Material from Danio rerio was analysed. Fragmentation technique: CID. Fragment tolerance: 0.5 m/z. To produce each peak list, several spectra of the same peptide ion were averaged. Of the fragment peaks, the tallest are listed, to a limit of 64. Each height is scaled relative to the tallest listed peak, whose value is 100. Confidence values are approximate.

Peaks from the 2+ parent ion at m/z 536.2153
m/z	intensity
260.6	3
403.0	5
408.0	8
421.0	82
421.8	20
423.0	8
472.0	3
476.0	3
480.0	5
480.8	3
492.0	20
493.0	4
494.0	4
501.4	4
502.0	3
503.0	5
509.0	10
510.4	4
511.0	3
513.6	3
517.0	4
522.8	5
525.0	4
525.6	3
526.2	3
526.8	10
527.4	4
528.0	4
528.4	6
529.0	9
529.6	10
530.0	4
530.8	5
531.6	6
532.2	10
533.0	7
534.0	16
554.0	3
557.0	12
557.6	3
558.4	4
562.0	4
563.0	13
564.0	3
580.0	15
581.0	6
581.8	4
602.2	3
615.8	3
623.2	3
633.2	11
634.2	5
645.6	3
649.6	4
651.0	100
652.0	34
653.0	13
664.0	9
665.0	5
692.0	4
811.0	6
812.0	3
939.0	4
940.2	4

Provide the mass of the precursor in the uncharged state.
Taking the proton mass 1.00728 off the m/z and then multiplying by 2 gives 1070.416 Da.

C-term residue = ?
N = asparagine.

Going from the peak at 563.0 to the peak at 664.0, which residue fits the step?
The interval measures 101.0 and matches threonine (T), residue mass 101.0.

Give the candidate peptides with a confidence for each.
{"MEFTAAC(cam)QN": "confident, 99%"}

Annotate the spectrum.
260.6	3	unassigned
403.0	5	y3-H2O
408.0	8	b3
421.0	82	y3
421.8	20	unassigned
423.0	8	unassigned
472.0	3	unassigned
476.0	3	unassigned
480.0	5	unassigned
480.8	3	unassigned
492.0	20	y4
493.0	4	y4 iso1
494.0	4	unassigned
501.4	4	unassigned
502.0	3	unassigned
503.0	5	unassigned
509.0	10	b4
510.4	4	unassigned
511.0	3	unassigned
513.6	3	unassigned
517.0	4	unassigned
522.8	5	unassigned
525.0	4	unassigned
525.6	3	unassigned
526.2	3	unassigned
526.8	10	precursor-H2O++
527.4	4	unassigned
528.0	4	unassigned
528.4	6	unassigned
529.0	9	unassigned
529.6	10	unassigned
530.0	4	unassigned
530.8	5	unassigned
531.6	6	unassigned
532.2	10	unassigned
533.0	7	unassigned
534.0	16	unassigned
554.0	3	unassigned
557.0	12	unassigned
557.6	3	unassigned
558.4	4	unassigned
562.0	4	b5-H2O
563.0	13	y5
564.0	3	y5 iso1
580.0	15	b5
581.0	6	b5 iso1
581.8	4	unassigned
602.2	3	unassigned
615.8	3	unassigned
623.2	3	unassigned
633.2	11	b6-H2O
634.2	5	b6-H2O iso1
645.6	3	unassigned
649.6	4	unassigned
651.0	100	b6
652.0	34	b6 iso1
653.0	13	unassigned
664.0	9	y6
665.0	5	y6 iso1
692.0	4	unassigned
811.0	6	unassigned
812.0	3	unassigned
939.0	4	unassigned
940.2	4	unassigned

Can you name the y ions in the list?
y3, y4, y5 and y6.

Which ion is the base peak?
The signal at m/z 651.0 corresponds to b6, namely the first 6 residues (MEFTAA), charge 1+.

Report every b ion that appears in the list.
b3, b4, b5 and b6.

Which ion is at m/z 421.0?
The ion y3 gives the peak at m/z 421.0; it corresponds to the last 3 residues (CQN), charge 1+.